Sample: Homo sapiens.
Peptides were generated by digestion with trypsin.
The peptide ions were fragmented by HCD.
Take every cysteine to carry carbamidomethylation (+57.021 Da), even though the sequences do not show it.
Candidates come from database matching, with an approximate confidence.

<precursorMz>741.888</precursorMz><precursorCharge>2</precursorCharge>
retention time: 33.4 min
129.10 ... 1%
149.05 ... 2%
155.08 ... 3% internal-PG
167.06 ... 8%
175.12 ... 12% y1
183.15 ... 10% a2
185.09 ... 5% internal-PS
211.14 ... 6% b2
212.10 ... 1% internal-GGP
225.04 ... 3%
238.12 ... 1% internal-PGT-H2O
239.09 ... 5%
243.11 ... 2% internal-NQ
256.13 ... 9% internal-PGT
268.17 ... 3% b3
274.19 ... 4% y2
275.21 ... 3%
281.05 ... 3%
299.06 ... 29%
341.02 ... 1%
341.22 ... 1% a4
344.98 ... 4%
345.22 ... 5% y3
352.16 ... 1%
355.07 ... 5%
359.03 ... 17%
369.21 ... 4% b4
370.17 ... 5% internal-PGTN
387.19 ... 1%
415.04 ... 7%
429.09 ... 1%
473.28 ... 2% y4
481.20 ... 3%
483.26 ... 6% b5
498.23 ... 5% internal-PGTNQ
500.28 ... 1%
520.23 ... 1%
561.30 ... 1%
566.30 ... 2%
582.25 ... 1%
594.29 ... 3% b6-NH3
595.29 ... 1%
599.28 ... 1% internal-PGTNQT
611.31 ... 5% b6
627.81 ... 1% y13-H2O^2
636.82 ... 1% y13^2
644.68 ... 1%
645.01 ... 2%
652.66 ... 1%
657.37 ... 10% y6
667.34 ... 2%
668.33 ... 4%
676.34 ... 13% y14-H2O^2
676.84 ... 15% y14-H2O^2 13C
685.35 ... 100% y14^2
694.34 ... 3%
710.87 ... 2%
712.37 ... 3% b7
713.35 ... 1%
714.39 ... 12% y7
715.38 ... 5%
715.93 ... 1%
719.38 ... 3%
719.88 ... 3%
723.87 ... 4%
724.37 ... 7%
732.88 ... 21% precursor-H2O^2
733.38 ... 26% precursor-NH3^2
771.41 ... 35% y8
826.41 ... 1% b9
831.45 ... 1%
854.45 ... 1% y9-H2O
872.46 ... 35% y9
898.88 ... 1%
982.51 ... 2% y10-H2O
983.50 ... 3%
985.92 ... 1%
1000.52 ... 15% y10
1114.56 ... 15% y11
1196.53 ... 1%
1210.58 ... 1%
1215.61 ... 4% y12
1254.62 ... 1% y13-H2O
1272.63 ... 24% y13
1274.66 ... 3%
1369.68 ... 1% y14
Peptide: LPGTNQTGGPSQAVR
Estimated probability: 99%
PTMs: none; Calculated mass: 1481.7587 Da; Share of listed intensity explained: 74%; Species: Homo sapiens; Measured neutral mass: 1481.761 Da